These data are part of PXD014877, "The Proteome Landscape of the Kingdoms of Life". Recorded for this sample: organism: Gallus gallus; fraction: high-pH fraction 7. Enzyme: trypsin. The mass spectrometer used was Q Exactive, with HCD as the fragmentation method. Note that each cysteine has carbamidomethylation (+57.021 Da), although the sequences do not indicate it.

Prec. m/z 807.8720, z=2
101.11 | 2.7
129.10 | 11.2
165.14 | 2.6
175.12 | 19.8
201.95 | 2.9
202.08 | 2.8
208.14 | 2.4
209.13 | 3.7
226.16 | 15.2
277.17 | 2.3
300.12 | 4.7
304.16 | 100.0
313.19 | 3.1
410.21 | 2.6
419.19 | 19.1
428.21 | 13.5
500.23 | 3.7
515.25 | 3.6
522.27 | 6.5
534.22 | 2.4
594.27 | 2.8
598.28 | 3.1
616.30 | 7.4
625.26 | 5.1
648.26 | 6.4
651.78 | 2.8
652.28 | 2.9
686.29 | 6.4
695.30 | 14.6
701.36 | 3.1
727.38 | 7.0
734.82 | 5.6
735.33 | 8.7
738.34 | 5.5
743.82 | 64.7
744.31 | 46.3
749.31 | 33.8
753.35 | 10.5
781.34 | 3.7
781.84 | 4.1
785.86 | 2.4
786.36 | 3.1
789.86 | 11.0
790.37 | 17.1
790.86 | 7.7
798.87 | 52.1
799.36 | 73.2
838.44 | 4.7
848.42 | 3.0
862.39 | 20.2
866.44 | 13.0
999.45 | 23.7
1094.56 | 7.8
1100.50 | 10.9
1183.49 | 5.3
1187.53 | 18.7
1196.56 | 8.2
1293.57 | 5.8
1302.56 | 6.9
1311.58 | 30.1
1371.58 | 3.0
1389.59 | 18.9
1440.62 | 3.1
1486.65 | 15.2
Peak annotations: 175.12: y1 +R; 304.16: y2 +E; 419.19: y3 +D; 648.26: y5 +ND; 749.31: y6 +T; 862.39: y7 +I; 999.45: y8 +H; 500.23: y8^2; 1100.50: y9 +T; 1187.53: y10 +S; 594.27: y10^2; 1302.56: y11 +D; 651.78: y11^2; 1389.59: y12 +S; 695.30: y12^2; 1486.65: y13 +P; 743.82: y13^2; 226.16: b2 +KP; 313.19: b3 +S; 428.21: b4 +D; 515.25: b5 +S; 616.30: b6 +T; 753.35: b7 +H; 866.44: b8 +I; 1196.56: b11 +TND; 1311.58: b12 +D; 1440.62: b13 +E; 1371.58: y12-H2O; 686.29: y12-H2O^2; 734.82: y13-H2O^2; 208.14: b2-H2O; 209.13: b2-NH3; 410.21: b4-H2O; 598.28: b6-H2O; 848.42: b8-H2O; 1293.57: b12-H2O; 101.11: a1; 838.44: a8; 798.87: precursor-H2O^2; 799.36: precursor-NH3^2; 300.12: PSD internal; 625.26: PSDSTH internal; 652.28: y11^2 isotope
Proposed peptide: KPSDSTHITNDDER - confident, 99%
PTMs: none | Cleavages seen: 12 of 13 | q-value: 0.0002 | Source protein: Structural maintenance of chromosomes flexible hinge domain-containing protein 1 (SMCHD1, A0A8V0X257) | Residues: 288-301 | Measured neutral mass: 1613.729 Da | Residues whose order the peaks leave open: N10-D11